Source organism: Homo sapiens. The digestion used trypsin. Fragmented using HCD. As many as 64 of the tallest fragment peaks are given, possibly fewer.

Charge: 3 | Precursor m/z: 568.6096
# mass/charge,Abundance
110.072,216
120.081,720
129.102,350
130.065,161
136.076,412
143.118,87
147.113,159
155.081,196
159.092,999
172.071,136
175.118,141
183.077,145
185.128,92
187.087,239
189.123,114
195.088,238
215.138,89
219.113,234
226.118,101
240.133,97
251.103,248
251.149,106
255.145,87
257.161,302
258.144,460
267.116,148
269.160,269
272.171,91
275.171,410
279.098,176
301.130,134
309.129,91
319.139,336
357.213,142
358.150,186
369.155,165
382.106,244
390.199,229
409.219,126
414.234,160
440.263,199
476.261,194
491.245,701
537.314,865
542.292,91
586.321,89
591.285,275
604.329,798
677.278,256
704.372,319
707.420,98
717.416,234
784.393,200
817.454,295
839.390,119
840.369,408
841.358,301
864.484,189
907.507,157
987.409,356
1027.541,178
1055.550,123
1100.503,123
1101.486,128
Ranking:
1. (pyro)-QAWNGHYFILTDQK (99%)
Modified residues: cyclisation to pyroglutamate on the N-terminus | Molecular formula: C80H110N20O22 | Bonds covered: 10 of 13 | Organism: Homo sapiens | Order not shown by the fragments: Q1-A2, N4-H6
Assigned peaks:
- y1, 147.113
- y2, 275.171
- y3, 390.199
- y4, 491.245
- y5, 604.329
- y6, 717.416
- y7, 864.484
- y8, 1027.541
- b2, 183.077
- b3, 369.155
- b6, 677.278
- b8, 987.409
- b9, 1100.503
- y1-18, 129.102
- y2-18, 257.161
- y2-17, 258.144
- y3-17(2+), 187.087
- y5-18, 586.321
- a2, 155.081
- int(NG), 172.071
- int(GH), 195.088
- int(LT), 215.138
- int(WN), 301.130
- int(NGH), 309.129
- int(WNG), 358.150
- immonium H, 110.072
- immonium F, 120.081
- immonium Y, 136.076
- immonium W, 159.092